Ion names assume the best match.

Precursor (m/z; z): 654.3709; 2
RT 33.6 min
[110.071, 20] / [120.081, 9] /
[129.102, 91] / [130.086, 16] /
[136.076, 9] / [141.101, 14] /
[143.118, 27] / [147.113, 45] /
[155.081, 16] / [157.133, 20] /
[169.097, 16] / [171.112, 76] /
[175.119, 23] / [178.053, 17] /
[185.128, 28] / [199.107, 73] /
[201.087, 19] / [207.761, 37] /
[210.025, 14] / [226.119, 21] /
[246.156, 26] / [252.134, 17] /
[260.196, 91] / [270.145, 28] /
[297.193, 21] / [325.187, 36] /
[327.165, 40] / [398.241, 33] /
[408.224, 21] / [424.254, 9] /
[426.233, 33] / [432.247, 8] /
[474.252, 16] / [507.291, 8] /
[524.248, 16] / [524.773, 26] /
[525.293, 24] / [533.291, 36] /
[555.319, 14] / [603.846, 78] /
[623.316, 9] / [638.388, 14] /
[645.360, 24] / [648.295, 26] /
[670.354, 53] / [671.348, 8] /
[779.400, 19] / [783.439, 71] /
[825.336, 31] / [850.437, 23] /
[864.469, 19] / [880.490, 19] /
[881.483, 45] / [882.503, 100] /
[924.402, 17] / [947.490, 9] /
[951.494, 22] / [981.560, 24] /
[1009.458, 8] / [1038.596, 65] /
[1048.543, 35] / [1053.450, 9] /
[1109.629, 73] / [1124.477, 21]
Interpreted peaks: 147.113 -> y1; 260.196 -> y2; 432.247 -> y4; 533.291 -> y5; 670.354 -> y6; 783.439 -> y7; 882.503 -> y8; 981.560 -> y9; 1038.596 -> y10; 1109.629 -> y11; 555.319 -> y11^2+; 603.846 -> y12^2+; 199.107 -> b2; 270.145 -> b3; 327.165 -> b4; 426.233 -> b5; 638.388 -> b7; 1048.543 -> b11; 524.773 -> b11^2+; 129.102 -> y1-H2O; 130.086 -> y1-NH3; 252.134 -> b3-H2O; 408.224 -> b5-H2O; 507.291 -> b6-H2O; 171.112 -> a2; 398.241 -> a5; 645.360 -> precursor-H2O^2+; 141.101 -> PA-CO internal; 169.097 -> PA internal; 226.119 -> PAG internal; 325.187 -> PAGV internal; 424.254 -> PAGVV internal; 110.071 -> immonium H
Best match: TPAGVVLHTGDIK
Assignment confidence: 0.99
Calculated monoisotopic mass: 1306.7245 Da | Precursor error: +2.1 ppm | Intensity explained: 68% | Cleavages seen: 11 of 12 | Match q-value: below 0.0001

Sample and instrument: Organism of origin: Amycolatopsis mediterranei S699. Conditions of this sample: material: cells. Proteins were cut into peptides with trypsin. Which instrument? Q Exactive.